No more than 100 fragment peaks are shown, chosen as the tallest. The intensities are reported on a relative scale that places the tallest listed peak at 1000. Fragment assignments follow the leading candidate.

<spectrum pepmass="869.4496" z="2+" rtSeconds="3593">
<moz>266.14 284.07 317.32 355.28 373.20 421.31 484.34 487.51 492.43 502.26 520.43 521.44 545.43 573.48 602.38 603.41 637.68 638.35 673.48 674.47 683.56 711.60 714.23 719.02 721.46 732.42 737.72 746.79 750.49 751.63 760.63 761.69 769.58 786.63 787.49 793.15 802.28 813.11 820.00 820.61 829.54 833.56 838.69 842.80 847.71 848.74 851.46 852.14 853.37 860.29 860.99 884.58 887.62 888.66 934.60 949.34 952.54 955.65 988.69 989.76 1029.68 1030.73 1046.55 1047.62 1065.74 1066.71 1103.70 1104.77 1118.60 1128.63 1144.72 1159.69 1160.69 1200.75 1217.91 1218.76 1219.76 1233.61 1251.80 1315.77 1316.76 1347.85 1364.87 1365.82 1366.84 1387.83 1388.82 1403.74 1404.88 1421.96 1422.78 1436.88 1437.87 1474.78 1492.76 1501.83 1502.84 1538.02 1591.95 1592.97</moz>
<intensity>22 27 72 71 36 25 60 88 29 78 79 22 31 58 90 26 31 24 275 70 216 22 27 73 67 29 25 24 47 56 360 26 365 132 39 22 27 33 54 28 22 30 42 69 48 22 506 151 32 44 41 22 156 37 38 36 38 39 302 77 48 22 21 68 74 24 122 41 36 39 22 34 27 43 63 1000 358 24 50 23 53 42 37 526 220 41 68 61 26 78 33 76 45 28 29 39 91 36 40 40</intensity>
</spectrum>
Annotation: 317.32 is y3 +AVK; 487.51 is y5 +GI; 602.38 is y6 +D; 673.48 is y7 +A; 786.63 is y8 +I; 887.62 is y9 +T; 988.69 is y10 +T; 1103.70 is y11 +D; 1218.76 is y12 +N[+0.9840]; 1365.82 is y13 +F; 683.56 is y13²⁺; 1436.88 is y14 +A; 719.02 is y14²⁺; 769.58 is y15²⁺ +T; 520.43 is b5; 750.49 is b7 +N[+0.9840]D; 851.46 is b8 +T; 952.54 is b9 +T; 1065.74 is b10 +I; 1251.80 is b12 +AD; 1492.76 is b15 +GIA; 1591.95 is b16 +V; 1200.75 is y12-H2O; 1347.85 is y13-H2O; 760.63 is y15-H2O²⁺; 355.28 is b4-H2O; 732.42 is b7-H2O; 833.56 is b8-H2O; 934.60 is b9-H2O; 1047.62 is b10-H2O; 1118.60 is b11-H2O; 1233.61 is b12-H2O; 1403.74 is b14-H2O; 1474.78 is b15-H2O; 492.43 is a5; 521.44 is b5+i; 603.41 is y6+i; 674.47 is y7+i; 787.49 is y8+i; 888.66 is y9+i; 989.76 is y10+i; 1066.71 is b10+i; 1104.77 is y11+i; 1219.76 is y12+i; 1366.84 is y13+i; 1437.87 is y14+i; 1592.97 is b16+i
Plausible peptides:
#1 VTTAFN[+0.9840]DTTIADGIAVK, 0.99
Formula: C76H124N18O28; Matched intensity: 74%; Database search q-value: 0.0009; Protein: L-threonine dehydratase catabolic TdcB (tdcB, Q182J9); Position in protein: 221-237; Species: Clostridioides difficile

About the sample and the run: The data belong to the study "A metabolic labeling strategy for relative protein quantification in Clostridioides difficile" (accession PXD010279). Species of origin: Clostridioides difficile 630. Digest: trypsin. Mass spectrometer: LTQ Orbitrap Velos. Fragmentation method: CID. Low-resolution MS/MS; allow 0.5 m/z on fragment masses.